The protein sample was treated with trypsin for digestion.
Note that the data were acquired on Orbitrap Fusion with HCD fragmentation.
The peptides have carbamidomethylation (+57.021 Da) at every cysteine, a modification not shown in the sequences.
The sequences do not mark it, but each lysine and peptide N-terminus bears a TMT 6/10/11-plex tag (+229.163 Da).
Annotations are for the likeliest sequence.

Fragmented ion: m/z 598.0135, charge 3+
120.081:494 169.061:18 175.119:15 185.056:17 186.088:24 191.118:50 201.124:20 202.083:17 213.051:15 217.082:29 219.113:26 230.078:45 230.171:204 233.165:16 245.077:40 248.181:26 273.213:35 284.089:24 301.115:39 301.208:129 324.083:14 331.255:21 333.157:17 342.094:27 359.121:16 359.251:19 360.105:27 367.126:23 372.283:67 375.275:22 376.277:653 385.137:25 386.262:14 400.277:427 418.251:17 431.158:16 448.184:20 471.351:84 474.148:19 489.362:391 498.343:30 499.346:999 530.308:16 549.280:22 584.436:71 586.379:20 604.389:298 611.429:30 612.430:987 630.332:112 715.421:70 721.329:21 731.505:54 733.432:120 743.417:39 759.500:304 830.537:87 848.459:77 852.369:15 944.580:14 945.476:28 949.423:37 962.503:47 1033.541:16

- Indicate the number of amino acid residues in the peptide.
  Its length is 12 residues.

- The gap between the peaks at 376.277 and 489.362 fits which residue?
  Taking the difference yields 113.085, in agreement with leucine or isoleucine (L/I), residue mass 113.084.

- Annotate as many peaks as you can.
  b3 at 499.346, b4 at 612.430, y1 at 376.277, imm F at 120.081, b2 at 400.277, y2 at 489.362, b5 at 759.500, y3 at 604.389, intact tag at 230.171, b1 at 301.208, y4 at 733.432, b6 at 830.537, a3 at 471.351, y5 at 848.459, a4 at 584.436, y4-H2O at 715.421, a2 at 372.283, a5 at 731.505, FA-CO internal at 191.118, y6 at 962.503, ND internal at 230.078, DE internal at 245.077, AND internal at 301.115, a1 at 273.213, DE-CO internal at 217.082, y6-NH3 at 945.476, DED internal at 360.105, DED-H2O internal at 342.094, FA internal at 219.113, AN internal at 186.088, FAND internal at 448.184, y3-H2O at 586.379, y1-NH3 at 359.251, NDED internal at 474.148, ND-CO internal at 202.083, FAN internal at 333.157, NDE internal at 359.121, y7 at 1033.541, b7 at 944.580

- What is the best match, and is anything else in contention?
  AVVIFANDEDIK
Assignment confidence: 99%

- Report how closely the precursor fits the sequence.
  Against the calculated m/z of 598.0134, the error is +0.2 ppm.

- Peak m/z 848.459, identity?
  The peak at m/z 848.459 is y5: the last 5 residues (DEDIK), charge 1+.